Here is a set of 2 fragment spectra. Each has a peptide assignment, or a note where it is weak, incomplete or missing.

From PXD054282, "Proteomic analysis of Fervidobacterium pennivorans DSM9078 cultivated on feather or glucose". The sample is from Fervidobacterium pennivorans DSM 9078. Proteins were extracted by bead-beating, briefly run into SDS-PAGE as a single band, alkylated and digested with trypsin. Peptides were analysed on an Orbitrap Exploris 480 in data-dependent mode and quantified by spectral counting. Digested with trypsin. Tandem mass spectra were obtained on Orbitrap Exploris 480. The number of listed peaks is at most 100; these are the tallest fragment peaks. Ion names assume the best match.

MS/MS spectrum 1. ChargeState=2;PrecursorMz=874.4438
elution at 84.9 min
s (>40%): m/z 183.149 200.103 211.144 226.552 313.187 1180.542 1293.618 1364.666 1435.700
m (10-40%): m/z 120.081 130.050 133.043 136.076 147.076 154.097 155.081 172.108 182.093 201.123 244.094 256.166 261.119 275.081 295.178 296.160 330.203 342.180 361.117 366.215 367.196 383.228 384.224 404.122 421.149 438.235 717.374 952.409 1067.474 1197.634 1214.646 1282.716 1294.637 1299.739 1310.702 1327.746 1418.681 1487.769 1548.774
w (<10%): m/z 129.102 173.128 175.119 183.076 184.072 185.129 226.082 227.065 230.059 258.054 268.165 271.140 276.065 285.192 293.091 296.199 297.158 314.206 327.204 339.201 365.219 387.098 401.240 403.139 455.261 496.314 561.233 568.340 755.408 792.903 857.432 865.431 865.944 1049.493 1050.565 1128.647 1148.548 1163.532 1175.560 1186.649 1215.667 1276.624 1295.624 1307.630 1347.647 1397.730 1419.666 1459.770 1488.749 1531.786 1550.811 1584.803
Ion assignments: {"147.076": "y1 +Q", "261.119": "y2 +N", "421.149": "y3 +C(cam)", "1180.542": "y9", "1293.618": "y10 +L", "1364.666": "y11 +A", "1435.700": "y12 +A", "1548.774": "y13 +I", "200.103": "b2 +QA", "313.187": "b3 +I", "384.224": "b4 +A", "455.261": "b5 +A", "568.340": "b6 +L", "1214.646": "b11", "1327.746": "b12 +I", "1487.769": "b13 +C(cam)", "130.050": "y1-NH3", "244.094": "y2-NH3", "403.139": "y3-H2O", "404.122": "y3-NH3", "1347.647": "y11-NH3", "1418.681": "y12-NH3", "182.093": "b2-H2O", "183.076": "b2-NH3", "295.178": "b3-H2O", "296.160": "b3-NH3", "366.215": "b4-H2O", "367.196": "b4-NH3", "438.235": "b5-NH3", "1050.565": "b10-NH3", "1197.634": "b11-NH3", "1310.702": "b12-NH3", "792.903": "b14-NH3++", "172.108": "a2", "285.192": "a3", "1186.649": "a11", "1299.739": "a12", "1459.770": "a13", "865.431": "prec-H2O++", "185.129": "internal AI", "256.166": "internal AIA", "275.081": "internal C(cam)N", "327.204": "internal AIAA", "120.081": "imm F", "133.043": "imm C(cam)"}
Possible sequences:
1) QAIAALIDRDFIC(cam)NQ	tentative
2) QALAALIDRDFIC(cam)NQ	tentative

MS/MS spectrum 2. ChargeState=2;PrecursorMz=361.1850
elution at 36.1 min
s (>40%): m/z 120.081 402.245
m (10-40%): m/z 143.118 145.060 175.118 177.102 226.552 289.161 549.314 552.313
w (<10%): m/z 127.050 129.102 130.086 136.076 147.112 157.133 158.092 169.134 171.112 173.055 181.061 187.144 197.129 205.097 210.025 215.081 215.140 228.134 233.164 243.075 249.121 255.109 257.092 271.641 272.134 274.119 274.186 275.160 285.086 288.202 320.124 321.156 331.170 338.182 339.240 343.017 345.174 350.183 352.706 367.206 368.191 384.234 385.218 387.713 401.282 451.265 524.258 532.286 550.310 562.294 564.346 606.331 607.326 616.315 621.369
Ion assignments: {"175.118": "y1 +R", "274.186": "y2 +V", "402.245": "y4 +AG", "549.314": "y5 +F", "275.160": "y5++", "606.331": "y6 +G", "173.055": "b2 +DG", "320.124": "b3 +F", "158.092": "y1-NH3", "384.234": "y4-H2O", "385.218": "y4-NH3", "532.286": "y5-NH3", "145.060": "a2", "177.102": "internal GF-CO", "205.097": "internal GF", "228.134": "internal AGV", "120.081": "imm F"}
Possible sequences:
1) DGFAGVR	leaning